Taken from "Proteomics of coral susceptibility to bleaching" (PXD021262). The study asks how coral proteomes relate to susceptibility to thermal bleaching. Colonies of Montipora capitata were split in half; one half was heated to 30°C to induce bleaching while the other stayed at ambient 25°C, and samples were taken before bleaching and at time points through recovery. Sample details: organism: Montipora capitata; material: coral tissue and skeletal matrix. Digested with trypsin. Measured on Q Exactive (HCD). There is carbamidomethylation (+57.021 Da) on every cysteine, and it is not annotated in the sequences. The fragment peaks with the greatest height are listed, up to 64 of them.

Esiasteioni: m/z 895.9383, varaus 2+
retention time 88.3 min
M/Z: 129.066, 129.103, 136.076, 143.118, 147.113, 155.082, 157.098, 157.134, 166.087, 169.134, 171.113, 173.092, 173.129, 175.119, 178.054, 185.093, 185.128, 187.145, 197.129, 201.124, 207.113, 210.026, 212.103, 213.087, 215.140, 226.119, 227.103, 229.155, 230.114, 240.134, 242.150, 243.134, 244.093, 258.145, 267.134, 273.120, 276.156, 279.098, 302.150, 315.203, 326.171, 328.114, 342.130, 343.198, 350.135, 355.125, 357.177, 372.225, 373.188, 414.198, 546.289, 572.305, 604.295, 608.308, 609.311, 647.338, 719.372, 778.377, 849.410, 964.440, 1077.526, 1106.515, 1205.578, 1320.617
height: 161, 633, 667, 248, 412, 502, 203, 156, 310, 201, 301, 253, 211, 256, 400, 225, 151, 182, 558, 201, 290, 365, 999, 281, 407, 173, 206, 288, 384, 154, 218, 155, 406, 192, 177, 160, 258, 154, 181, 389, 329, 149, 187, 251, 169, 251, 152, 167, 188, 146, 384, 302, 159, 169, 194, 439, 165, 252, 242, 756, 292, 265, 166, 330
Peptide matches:
* ATGLQDQIDAMTGNVEK 0.99
Mods: none
Formula: C73H123N21O29S
Calculated mass: 1789.8516 Da
Intensity explained: 42%
Bonds covered: 13 of 16
Fragment annotation: y1 at 147.113, y2 at 276.156, y5 at 546.289, y6 at 647.338, y7 at 778.377, y8 at 849.410, y9 at 964.440, y10 at 1077.526, y11 at 1205.578, y12 at 1320.617, b2 at 173.092, b3 at 230.114, b4 at 343.198, y1-H2O at 129.103, y2-H2O at 258.145, b2-H2O at 155.082, b3-H2O at 212.103, a4 at 315.203, int TGN at 273.120, int LQD at 357.177, int GLQD at 414.198